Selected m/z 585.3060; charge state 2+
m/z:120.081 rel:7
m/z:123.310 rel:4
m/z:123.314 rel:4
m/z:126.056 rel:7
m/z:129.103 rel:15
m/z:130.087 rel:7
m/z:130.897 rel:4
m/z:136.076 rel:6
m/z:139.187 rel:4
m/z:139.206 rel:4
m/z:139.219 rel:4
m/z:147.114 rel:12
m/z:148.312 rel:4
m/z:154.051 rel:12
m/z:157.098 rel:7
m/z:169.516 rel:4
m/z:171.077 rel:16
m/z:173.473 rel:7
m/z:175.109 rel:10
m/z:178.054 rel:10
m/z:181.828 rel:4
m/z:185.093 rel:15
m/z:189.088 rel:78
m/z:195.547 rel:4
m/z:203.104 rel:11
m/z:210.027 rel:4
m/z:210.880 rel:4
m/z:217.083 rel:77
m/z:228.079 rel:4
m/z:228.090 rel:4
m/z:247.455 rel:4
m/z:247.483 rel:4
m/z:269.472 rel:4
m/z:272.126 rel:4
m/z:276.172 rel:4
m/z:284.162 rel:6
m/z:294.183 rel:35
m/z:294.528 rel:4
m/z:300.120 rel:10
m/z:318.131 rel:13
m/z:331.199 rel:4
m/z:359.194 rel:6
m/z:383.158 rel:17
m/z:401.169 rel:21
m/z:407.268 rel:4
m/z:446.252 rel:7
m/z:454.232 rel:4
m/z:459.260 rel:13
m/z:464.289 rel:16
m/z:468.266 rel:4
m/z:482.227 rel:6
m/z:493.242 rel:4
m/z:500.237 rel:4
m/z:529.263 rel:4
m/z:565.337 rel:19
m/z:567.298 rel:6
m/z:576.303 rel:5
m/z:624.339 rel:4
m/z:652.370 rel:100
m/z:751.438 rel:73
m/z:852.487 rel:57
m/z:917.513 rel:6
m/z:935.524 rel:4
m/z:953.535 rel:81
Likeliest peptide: SETTVSTGIFK [0.99]
Mods: none; Molecular formula: C51H84N12O19; Calculated monoisotopic mass: 1168.5976 Da; Matched intensity: 76%; Backbone bonds with an ion: 9 of 10; Protein: Phosphomannomutase (MANB, Q1Q013); Residues: 51-61
Fragment assignments: y6 at 652.37, y9 at 953.54, a2 at 189.09, b2 at 217.08, y7 at 751.44, y8 at 852.49, y2 at 294.18, b4-H2O at 401.17, y5 at 565.34, y4 at 464.29, y1-H2O at 129.10, internal-TT-H2O at 185.09, b3 at 318.13, y1 at 147.11, internal-TT at 203.10, b3-H2O at 300.12, internal-TT-CO at 175.11, y1-NH3 at 130.09, imm(F) at 120.08, internal-STGI at 359.19, precursor-H2O(2+) at 576.30, b5-H2O at 500.24, y3 at 407.27, y9-H2O at 935.52, y9-H2O(2+) at 468.27, y2-H2O at 276.17

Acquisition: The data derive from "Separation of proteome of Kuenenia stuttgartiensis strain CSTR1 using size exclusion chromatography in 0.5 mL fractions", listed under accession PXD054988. Organism: Candidatus Kuenenia stuttgartensis. The protease here was trypsin. Spectra were recorded on Orbitrap Fusion using HCD fragmentation.